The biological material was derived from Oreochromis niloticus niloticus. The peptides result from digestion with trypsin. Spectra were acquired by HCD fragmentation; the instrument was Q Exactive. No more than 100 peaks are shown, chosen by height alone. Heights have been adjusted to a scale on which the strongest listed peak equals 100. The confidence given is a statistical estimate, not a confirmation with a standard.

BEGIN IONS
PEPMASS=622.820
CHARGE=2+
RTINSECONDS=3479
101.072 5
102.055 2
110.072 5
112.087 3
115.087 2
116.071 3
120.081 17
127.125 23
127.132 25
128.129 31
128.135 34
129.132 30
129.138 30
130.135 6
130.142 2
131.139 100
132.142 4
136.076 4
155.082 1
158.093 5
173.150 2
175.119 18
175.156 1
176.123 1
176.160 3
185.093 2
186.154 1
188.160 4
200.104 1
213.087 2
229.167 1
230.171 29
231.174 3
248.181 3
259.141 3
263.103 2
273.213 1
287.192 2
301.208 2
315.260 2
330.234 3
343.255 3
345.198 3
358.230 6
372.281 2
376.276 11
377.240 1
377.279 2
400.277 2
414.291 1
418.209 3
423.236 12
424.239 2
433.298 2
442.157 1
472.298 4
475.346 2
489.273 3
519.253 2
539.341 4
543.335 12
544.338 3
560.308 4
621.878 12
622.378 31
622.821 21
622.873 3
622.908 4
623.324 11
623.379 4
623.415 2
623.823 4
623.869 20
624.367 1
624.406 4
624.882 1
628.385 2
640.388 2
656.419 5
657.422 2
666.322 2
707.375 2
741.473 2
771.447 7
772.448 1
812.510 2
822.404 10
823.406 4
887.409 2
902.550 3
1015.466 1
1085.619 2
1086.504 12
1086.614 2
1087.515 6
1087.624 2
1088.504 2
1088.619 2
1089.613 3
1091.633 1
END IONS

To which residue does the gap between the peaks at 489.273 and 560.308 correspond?
That is a gap of 71.035, so it matches alanine (A) (residue mass 71.037).

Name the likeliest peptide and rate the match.
[TMT6plex]-QMAFDFTR (firm)

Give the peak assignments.
imm(Q) at 101.072, imm(R-NH3) at 112.087, imm(F) at 120.081, reporter ion at 127.125, reporter ion at 127.132, reporter ion at 128.129, reporter ion at 128.135, reporter ion at 129.132, reporter ion at 129.138, reporter ion at 130.135, reporter ion at 130.142, reporter ion at 131.139, reporter ion isotope at 132.142, y1-NH3 at 158.093, y1 at 175.119, y1 isotope at 176.123, whole tag at 230.171, whole tag isotope at 231.174, y2-NH3 at 259.141, a1 at 330.234, b1 at 358.230, y3 at 423.236, y3 isotope at 424.239, b2 at 489.273, b3 at 560.308, precursor 2+ at 622.821, precursor 2+ isotope at 623.324, precursor 2+ 2nd isotope at 623.823, b4 at 707.375, b5 at 822.404, b5 isotope at 823.406, y7 at 887.409